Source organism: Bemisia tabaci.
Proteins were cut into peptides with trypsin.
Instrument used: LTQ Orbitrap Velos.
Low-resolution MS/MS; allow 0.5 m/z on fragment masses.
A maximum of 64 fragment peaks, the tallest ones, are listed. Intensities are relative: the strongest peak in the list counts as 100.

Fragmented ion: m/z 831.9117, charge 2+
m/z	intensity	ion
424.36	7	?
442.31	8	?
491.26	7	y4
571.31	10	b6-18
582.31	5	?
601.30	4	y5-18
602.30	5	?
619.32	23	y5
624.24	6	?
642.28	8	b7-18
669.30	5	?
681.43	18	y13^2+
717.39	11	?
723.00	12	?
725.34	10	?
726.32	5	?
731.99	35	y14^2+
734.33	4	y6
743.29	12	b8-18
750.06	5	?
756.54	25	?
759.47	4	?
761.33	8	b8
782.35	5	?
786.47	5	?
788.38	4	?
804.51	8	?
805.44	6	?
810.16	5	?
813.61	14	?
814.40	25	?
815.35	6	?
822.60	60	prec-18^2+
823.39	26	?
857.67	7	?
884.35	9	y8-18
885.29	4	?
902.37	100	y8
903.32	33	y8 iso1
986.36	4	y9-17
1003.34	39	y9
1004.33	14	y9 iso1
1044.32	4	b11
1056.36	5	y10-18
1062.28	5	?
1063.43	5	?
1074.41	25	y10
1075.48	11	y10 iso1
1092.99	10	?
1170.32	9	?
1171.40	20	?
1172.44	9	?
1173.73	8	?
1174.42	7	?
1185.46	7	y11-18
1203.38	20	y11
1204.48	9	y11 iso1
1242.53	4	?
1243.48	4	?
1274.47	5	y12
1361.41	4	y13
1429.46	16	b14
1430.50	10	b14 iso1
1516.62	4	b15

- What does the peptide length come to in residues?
  16 residues.

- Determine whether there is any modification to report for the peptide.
  Modifications to report: none.

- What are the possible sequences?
  SLTSAEATPADKQESK
Reliability: almost certain, 99%